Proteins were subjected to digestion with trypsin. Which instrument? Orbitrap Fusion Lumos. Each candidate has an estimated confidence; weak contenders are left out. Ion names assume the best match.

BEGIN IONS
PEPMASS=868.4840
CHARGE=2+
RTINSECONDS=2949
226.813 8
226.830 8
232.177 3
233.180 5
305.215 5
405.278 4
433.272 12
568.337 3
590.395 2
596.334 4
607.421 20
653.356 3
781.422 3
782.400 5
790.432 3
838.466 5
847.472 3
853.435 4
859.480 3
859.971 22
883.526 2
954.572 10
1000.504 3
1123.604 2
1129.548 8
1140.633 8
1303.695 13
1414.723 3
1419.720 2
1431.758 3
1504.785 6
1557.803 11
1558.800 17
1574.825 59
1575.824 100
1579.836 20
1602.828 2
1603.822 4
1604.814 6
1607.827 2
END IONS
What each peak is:
| m/z | ion |
|---|---|
| 607.421 | y2 |
| 883.526 | y4 |
| 954.572 | y5 |
| 1140.633 | y7 |
| 1303.695 | y8 |
| 433.272 | b1 |
| 596.334 | b2 |
| 653.356 | b3 |
| 782.400 | b4 |
| 853.435 | b5 |
| 1000.504 | b6 |
| 1129.548 | b7 |
| 781.422 | b8²⁺ |
| 590.395 | y2-NH3 |
| 1123.604 | y7-NH3 |
| 405.278 | a1 |
| 568.337 | a2 |
| 859.480 | precursor-H2O²⁺ |
| 859.971 | precursor-NH3²⁺ |
| 305.215 | tag ion |
Top hit: [TMTpro]-QYGEAFEK[TMTpro]R 99%
Mods: a TMTpro tag on the N-terminus and a TMTpro tag on K8; Mass error: -0.9 ppm; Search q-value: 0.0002; Measured neutral mass: 1734.953 Da